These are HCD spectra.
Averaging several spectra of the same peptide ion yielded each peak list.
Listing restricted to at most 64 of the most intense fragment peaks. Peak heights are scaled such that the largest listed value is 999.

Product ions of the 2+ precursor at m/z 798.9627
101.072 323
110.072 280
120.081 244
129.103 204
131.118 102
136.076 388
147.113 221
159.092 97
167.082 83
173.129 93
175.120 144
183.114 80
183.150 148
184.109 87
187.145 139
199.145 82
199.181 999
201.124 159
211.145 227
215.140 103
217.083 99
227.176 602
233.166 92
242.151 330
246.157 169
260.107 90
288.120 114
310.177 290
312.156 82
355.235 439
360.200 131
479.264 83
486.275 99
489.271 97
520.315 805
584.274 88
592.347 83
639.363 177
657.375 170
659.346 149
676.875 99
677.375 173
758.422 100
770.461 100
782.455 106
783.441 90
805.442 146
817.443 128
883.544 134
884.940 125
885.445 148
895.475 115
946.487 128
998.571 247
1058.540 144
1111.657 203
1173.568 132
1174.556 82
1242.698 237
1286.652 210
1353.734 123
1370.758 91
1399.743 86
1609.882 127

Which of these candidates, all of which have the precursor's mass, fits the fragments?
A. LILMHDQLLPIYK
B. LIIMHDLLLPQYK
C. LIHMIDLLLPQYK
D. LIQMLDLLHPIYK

D, peptide LIQMLDLLHPIYK.

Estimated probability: 0.99
Peak annotations: immonium Q = 101.072 | immonium H = 110.072 | y1-H2O = 129.103 | immonium Y = 136.076 | y1 = 147.113 | int. PI-CO = 183.150 | a2 = 199.181 | int. PI = 211.145 | b2 = 227.176 | int. IQ = 242.151 | int. QM = 260.107 | y2 = 310.177 | b3 = 355.235 | int. DLLH = 479.264 | b4 = 486.275 | y4 = 520.315 | y5 = 657.375 | y11-H2O++ = 676.875 | y6 = 770.461 | y7 = 883.544 | y8 = 998.571 | y9 = 1111.657 | y10 = 1242.698 | y11-NH3 = 1353.734 | y11 = 1370.758